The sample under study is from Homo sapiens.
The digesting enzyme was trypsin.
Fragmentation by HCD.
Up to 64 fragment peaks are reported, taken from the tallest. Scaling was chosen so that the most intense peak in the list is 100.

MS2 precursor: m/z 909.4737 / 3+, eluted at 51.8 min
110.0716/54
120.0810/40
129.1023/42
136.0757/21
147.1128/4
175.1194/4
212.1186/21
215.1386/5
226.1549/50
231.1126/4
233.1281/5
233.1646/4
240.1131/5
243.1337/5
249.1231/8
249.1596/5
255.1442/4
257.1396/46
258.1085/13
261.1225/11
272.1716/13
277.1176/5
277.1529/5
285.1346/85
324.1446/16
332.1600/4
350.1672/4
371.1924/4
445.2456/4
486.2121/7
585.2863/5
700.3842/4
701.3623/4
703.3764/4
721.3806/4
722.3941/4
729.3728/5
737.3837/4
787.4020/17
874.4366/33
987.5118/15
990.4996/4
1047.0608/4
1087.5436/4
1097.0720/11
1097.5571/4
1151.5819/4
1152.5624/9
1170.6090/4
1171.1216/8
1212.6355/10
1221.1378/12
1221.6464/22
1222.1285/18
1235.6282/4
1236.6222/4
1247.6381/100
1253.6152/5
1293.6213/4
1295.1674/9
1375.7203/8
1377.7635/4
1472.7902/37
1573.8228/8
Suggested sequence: HFTFTLYLETPKPYISSSNLNPR via the M+1 peak - very likely, 90%
Mods: none
Monoisotopic mass: 2724.3912 Da
Explained intensity: 75%
Bonds covered: 13 of 22
Precursor neutral mass: 2725.399 Da (M+1 peak)
Ion assignments: imm. H 110.0716, imm. F 120.0810, imm. Y 136.0757, y1 175.1194, internal TL 215.1386, internal PK 226.1549, internal FT-H2O 231.1126, internal PY-CO 233.1281, internal LE 243.1337, internal FT 249.1231, internal LY-CO 249.1596, y2-NH3 255.1442, a2 257.1396, internal PY 261.1225, y2 272.1716, internal LY 277.1529, b2 285.1346, y6 700.3842, b6-H2O 729.3728, y7 787.4020, y8 874.4366, y9 987.5118, y19²⁺ 1097.0720, b9 1152.5624, b20²⁺ 1170.6090, y21-NH3²⁺ 1212.6355, y21²⁺ 1221.1378, y21²⁺ 13C 1221.6464, b10-H2O 1235.6282, b10-H2O 13C 1236.6222, y11 1247.6381, b10 1253.6152, y12 1375.7203, y13 1472.7902, y14 1573.8228